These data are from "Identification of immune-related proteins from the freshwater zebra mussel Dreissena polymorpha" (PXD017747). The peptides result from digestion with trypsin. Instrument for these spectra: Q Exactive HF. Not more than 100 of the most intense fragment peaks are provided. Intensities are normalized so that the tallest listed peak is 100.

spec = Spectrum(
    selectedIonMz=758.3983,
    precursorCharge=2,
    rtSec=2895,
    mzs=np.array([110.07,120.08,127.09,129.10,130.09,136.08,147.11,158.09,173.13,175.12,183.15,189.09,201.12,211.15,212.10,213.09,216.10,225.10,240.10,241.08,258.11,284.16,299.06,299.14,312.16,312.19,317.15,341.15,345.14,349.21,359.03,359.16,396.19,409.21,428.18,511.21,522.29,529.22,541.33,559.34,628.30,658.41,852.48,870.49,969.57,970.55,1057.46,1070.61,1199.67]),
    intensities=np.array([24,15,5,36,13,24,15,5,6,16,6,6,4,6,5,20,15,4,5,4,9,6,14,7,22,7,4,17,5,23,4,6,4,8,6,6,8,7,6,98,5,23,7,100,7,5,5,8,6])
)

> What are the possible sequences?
{"TSQETVPDVPITTK": 0.99}

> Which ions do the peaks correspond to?
870.49  y8+
559.34  y5+
129.10  y1-H2O+
658.41  y6+
349.21  y3+
312.16  int. VPD
213.09  int. PD
341.15  int. QET-H2O
147.11  y1+
216.10  int. SQ
130.09  y1-NH3+
258.11  int. QE
522.29  int. PDVPI
409.21  int. PDVP
1070.61  y10+
529.22  b5-H2O+
969.57  y9+
852.48  y8-H2O+
312.19  int. PIT
299.14  b3-H2O+
183.15  int. PI-CO
541.33  y5-H2O+
1199.67  y11+
428.18  b4-H2O+
173.13  int. TV-CO
189.09  b2+
211.15  int. PI
359.16  int. QET
240.10  int. QE-H2O
628.30  b6-H2O+
345.14  int. SQE
201.12  int. TV
317.15  b3+